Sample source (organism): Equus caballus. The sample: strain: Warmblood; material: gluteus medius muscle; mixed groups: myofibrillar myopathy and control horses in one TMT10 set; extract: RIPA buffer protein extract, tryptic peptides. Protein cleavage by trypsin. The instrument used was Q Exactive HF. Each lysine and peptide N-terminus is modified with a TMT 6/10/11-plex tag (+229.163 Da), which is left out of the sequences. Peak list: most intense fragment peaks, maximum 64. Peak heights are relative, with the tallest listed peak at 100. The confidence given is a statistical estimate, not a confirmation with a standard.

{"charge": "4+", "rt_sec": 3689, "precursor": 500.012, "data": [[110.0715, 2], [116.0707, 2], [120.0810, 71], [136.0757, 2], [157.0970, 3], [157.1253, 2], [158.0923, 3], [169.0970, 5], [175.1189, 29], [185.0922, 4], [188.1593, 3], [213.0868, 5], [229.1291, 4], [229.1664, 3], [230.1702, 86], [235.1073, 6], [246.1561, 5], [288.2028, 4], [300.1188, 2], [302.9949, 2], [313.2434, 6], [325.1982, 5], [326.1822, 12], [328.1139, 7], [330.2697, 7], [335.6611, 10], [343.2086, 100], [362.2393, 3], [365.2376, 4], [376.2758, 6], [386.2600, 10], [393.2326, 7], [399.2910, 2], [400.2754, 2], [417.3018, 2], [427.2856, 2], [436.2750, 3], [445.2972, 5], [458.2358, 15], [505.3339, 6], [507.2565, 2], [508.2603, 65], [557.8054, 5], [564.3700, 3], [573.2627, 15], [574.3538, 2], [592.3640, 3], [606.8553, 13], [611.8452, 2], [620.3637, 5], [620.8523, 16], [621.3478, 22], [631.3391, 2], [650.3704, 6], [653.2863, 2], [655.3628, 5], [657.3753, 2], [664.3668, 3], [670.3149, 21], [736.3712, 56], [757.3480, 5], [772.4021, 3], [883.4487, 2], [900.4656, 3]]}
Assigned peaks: 175.1189 = y1 | 246.1561 = y2 | 343.2086 = y3 | 458.2358 = y4 | 573.2627 = y5 | 670.3149 = y6 | 335.6611 = y6^2+ | 757.3480 = y7 | 557.8054 = y8^2+ | 631.3391 = y9^2+ | 393.2326 = b1 | 508.2603 = b2 | 621.3478 = b3 | 736.3712 = b4 | 620.8523 = b6^2+ | 664.3668 = b7^2+ | 158.0923 = y1-17 | 229.1291 = y2-17 | 325.1982 = y3-18 | 326.1822 = y3-17 | 653.2863 = y6-17 | 611.8452 = b6-18^2+ | 655.3628 = b7-18^2+ | 365.2376 = a1 | 157.0970 = internal-SP-28 | 169.0970 = internal-PA | 185.0922 = internal-SP | 213.0868 = internal-PD | 300.1188 = internal-SPD | 328.1139 = internal-PDD | 417.3018 = internal-KS-28 | 427.2856 = internal-KS-18 | 445.2972 = internal-KS | 505.3339 = internal-FK | 574.3538 = internal-FKS-18 | 592.3640 = internal-FKS | 620.3637 = internal-DFK | 657.3753 = internal-KSPD | 120.0810 = immonium F | 136.0757 = immonium Y | 230.1702 = tag ion
Suggested sequence: YDLDFKSPDDPAR (0.99)
Formula: C84[13C]8H139N19[15N]2O28; Theoretical neutral mass: 1996.0308 Da; Backbone bonds with an ion: 12 of 12; Protein's organism: Equus caballus; Neutral mass: 1996.019 Da; Residues whose order the peaks leave open: none